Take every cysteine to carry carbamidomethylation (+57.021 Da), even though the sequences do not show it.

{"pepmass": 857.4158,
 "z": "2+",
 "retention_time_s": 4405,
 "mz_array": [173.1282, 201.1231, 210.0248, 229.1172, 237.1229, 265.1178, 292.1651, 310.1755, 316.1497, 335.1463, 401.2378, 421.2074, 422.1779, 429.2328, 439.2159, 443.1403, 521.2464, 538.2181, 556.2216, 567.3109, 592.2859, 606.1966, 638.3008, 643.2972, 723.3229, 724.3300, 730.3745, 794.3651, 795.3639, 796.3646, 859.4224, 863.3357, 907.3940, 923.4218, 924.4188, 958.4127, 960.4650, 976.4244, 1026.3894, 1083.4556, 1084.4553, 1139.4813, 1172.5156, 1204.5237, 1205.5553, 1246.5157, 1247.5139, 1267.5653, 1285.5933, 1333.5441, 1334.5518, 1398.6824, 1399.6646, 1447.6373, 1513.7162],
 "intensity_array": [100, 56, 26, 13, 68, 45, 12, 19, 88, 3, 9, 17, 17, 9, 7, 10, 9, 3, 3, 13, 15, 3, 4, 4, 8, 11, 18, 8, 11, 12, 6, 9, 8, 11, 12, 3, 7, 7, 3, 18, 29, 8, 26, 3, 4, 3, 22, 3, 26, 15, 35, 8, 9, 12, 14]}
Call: SIDLLD(-h2o)DTEYKEYK (0.45); SIDLLDD(-h2o)TEYKEYK (0.40)
Same sequence; the site is what is uncertain.
Peak annotations, taking the likeliest candidate: {"173.1282": "a2", "201.1231": "b2", "229.1172": "internal-ID", "292.1651": "y2-H2O", "310.1755": "y2", "316.1497": "b3", "401.2378": "a4", "421.2074": "y3-H2O", "429.2328": "b4", "439.2159": "y3", "443.1403": "internal-D(-h2o)DTE", "567.3109": "y4", "638.3008": "b11^2", "643.2972": "y10^2", "730.3745": "y5", "859.4224": "y6", "960.4650": "y7", "1172.5156": "y9", "1267.5653": "y10-H2O", "1285.5933": "y10", "1398.6824": "y11", "1513.7162": "y12"}

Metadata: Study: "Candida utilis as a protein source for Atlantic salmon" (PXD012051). This sample is of Salmo salar origin. The proteins were cleaved with trypsin. Measurements were performed with Q Exactive as the instrument.